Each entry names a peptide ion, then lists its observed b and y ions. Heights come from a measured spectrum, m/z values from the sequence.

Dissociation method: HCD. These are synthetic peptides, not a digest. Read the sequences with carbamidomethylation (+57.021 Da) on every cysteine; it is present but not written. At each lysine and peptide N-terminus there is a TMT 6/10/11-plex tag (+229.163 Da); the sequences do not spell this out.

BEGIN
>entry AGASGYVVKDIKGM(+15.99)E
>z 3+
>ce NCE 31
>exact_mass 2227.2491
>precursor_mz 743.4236
m/z,intensité,attribution
703.906,100,b10 2+
646.392,25,b9 2+
822.459,19,y5
760.448,13,b11 2+
301.207,12,b1
697.410,10,y8 2+
736.383,10,b6
964.532,9,y14 2+
647.876,7,y7 2+
709.375,7,y4
746.944,7,y9 2+
835.451,7,b7
429.266,6,b3
937.486,5,y6
358.229,3,b2
516.298,3,b4
573.319,3,b5
856.987,3,y11 2+
900.503,3,y12 2+
934.520,3,b8
END

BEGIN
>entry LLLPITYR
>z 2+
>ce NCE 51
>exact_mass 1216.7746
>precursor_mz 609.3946
m/z,intensité,attribution
456.338,100,b2
343.254,89,b1
569.422,66,b3
175.119,49,y1
649.367,10,y5
338.182,9,y2
439.230,5,y3
762.451,3,y6
875.535,3,y7
552.314,2,y4
666.475,2,b4
779.559,1,b5
END

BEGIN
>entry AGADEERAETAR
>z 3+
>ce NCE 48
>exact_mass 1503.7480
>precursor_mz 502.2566
m/z,intensité,attribution
175.119,100,y1
544.293,97,b4
547.283,57,y5
347.204,37,y3
429.266,36,b3
358.229,29,b2
673.335,26,b5
416.717,23,y7 2+
476.246,22,y4
481.239,20,y8 2+
352.196,19,y6 2+
301.207,17,b1
246.156,14,y2
579.783,14,b9 2+
479.743,10,b7 2+
630.307,8,b10 2+
802.378,8,b6
602.781,4,y11 2+
515.262,3,b8 2+
END

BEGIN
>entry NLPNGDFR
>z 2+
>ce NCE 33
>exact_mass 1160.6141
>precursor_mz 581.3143
m/z,intensité,attribution
322.187,100,y2
840.441,71,b6
457.297,27,b2
175.119,25,y1
344.213,17,b1
705.331,15,y6
987.510,6,b7
818.416,5,y7
668.393,2,b4
725.414,2,b5
END

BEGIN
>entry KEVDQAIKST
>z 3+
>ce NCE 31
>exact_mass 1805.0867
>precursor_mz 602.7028
m/z,intensité,attribution
465.787,100,b4 2+
565.335,30,b6 2+
876.535,26,y6
529.816,21,b5 2+
564.355,18,y3
621.877,15,b7 2+
358.739,14,b2 2+
677.440,11,y4
408.273,9,b3 2+
748.477,8,y5
991.562,7,y7
930.566,4,b4
1090.631,3,y8
1129.662,3,b6
294.218,2,b1 2+
815.539,2,b3
1058.625,2,b5
1242.746,2,b7
716.471,1,b2
1219.673,1,y9
END

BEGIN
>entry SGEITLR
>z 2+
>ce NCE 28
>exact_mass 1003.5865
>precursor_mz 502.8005
m/z,intensité,attribution
175.119,100,y1
717.398,74,b5
616.350,36,b4
830.482,32,b6
688.399,14,y6
288.203,12,y2
317.202,9,b1
374.224,6,b2
389.251,5,y3
631.377,3,y5
END

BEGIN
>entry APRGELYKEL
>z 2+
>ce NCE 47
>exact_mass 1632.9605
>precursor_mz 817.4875
m/z,intensité,attribution
301.207,100,b1
618.402,13,y3
740.425,12,b5
554.361,10,b3
781.466,9,y4
1016.573,7,b7
398.260,4,b2
611.383,4,b4
894.550,4,y5
1080.614,4,y7
370.716,2,b5 2+
853.509,2,b6
END